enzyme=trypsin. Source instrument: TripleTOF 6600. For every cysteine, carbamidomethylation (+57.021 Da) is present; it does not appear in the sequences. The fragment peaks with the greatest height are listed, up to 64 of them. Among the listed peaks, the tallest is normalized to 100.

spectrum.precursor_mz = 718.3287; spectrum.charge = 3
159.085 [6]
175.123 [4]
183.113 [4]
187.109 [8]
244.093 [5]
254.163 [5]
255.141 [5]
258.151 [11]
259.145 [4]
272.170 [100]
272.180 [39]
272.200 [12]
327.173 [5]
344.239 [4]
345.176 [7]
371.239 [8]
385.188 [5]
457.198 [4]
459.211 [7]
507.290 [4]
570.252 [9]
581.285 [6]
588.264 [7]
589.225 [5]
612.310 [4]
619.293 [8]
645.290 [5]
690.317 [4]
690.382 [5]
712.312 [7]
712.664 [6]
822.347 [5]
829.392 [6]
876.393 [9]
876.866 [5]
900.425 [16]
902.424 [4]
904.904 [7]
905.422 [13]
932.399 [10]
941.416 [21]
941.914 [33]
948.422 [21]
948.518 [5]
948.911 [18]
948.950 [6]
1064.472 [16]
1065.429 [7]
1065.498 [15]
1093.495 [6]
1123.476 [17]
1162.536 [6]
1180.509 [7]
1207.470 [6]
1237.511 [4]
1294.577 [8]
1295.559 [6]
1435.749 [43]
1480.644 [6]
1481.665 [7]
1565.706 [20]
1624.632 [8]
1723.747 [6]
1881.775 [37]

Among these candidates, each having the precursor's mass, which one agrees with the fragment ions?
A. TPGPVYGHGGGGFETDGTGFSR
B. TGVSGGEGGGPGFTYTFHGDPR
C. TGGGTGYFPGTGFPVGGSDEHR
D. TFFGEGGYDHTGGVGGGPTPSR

B = TGVSGGEGGGPGFTYTFHGDPR. A count of matched b and y ions gives 2 for A, 16 for B, 1 for C and 2 for D.

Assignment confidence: 99%
Labelled peaks: y1 at 175.123; internal-VS at 187.109; internal-GGE at 244.093; y2-H2O at 254.163; y2-NH3 at 255.141; b3 at 258.151; y2 at 272.170; b4-H2O at 327.173; b4 at 345.176; b6 at 459.211; b7-H2O at 570.252; y5 at 581.285; b7 at 588.264; b8 at 645.290; precursor-H2O^3+ at 712.312; precursor-NH3^3+ at 712.664; y7 at 829.392; y17^2+ at 876.393; y18^2+ at 904.904; b20-H2O^2+ at 932.399; b20^2+ at 941.416; b20^2+ isotope at 941.914; y19^2+ at 948.422; y19^2+ isotope at 948.911; y9 at 1093.495; y15 at 1565.706; b20 at 1881.775